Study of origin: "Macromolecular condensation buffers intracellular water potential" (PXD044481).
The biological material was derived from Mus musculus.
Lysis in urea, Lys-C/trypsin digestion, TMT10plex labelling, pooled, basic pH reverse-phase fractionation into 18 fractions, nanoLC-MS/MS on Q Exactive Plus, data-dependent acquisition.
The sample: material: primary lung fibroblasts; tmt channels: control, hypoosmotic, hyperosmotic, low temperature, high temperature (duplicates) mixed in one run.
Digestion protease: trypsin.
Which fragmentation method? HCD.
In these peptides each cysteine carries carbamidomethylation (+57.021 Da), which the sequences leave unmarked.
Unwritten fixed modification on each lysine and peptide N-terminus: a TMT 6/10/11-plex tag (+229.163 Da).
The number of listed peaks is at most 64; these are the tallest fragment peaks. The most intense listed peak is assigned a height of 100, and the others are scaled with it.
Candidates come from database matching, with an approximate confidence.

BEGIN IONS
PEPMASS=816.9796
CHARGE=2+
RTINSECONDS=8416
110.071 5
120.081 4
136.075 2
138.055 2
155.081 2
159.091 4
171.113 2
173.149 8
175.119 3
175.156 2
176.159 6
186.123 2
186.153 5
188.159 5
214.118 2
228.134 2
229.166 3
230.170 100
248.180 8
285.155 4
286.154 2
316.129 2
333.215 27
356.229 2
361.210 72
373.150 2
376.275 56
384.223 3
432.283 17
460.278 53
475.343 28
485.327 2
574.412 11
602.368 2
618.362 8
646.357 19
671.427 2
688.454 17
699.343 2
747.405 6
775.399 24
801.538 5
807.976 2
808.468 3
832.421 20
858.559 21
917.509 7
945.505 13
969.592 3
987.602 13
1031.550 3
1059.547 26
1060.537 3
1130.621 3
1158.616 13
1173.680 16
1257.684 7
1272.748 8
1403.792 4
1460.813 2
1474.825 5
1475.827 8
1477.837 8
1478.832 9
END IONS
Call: MPLTCLNVVK 0.50; MPLTCLVNVK 0.25
The peaks leave doubt about the order of one residue pair.
Measured neutral mass: 1631.945 Da
Assignments (first sequence):
  186.123 internal NV-CO
  214.118 internal NV
  228.134 internal LN
  230.170 tag ion
  333.215 a1
  361.210 b1
  376.275 y1
  475.343 y2
  574.412 y3
  671.427 y4-NH3
  688.454 y4
  699.343 internal PLTCLN
  801.538 y5
  807.976 precursor-H2O++
  808.468 precursor-NH3++
  832.421 b5
  917.509 a6
  945.505 b6
  1031.550 a7
  1059.547 b7
  1130.621 a8
  1158.616 b8
  1257.684 b9
  1272.748 y9